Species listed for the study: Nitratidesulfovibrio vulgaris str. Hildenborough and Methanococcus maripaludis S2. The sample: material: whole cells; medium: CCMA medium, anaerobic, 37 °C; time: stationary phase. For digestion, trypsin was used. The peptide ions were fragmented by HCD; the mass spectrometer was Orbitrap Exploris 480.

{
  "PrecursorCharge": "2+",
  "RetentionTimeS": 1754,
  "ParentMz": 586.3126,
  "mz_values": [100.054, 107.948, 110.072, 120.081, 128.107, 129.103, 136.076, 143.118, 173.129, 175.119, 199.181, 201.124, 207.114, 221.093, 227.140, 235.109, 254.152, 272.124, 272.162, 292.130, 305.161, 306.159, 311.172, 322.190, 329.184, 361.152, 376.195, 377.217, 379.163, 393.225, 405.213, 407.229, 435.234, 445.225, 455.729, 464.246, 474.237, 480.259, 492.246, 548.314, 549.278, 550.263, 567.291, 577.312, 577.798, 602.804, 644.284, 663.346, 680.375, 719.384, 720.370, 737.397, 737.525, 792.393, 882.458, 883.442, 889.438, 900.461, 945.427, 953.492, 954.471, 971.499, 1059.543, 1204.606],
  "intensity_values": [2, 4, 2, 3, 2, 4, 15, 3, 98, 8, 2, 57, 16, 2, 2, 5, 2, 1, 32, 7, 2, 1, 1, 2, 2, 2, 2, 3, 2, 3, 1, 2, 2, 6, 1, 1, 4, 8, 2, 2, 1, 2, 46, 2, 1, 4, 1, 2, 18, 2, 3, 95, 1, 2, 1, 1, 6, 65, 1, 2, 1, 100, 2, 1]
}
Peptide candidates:
1) SIAYGISSAFR (0.99)
Molecular formula: C53H82N14O16; Calculated monoisotopic mass: 1170.6033 Da; Precursor error: +6.2 ppm; Explained intensity: 90%; Bond coverage: 9 of 10; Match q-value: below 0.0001; Protein's organism: Nitratidesulfovibrio vulgaris; Precursor neutral mass: 1170.611 Da; Residues the ladder does not order: S1-I2
Matched peaks: 120.081 Imm-F, 136.076 Imm-Y, 173.129 a2, 175.119 y1, 201.124 b2, 207.114 internal AY-CO, 221.093 internal YG, 235.109 internal AY, 254.152 b3-H2O, 272.162 b3, 292.130 internal AYG, 305.161 y2-NH3, 322.190 y2, 376.195 y3-NH3, 393.225 y3, 405.213 internal IAYG, 474.237 b5-H2O, 480.259 y4, 492.246 b5, 549.278 y5-H2O, 550.263 y5-NH3, 567.291 y5, 577.312 precursor-H2O^2, 577.798 precursor-NH3^2, 663.346 y6-NH3, 680.375 y6, 719.384 y7-H2O, 720.370 y7-NH3, 737.397 y7, 882.458 y8-H2O, 883.442 y8-NH3, 900.461 y8, 953.492 y9-H2O, 954.471 y9-NH3, 971.499 y9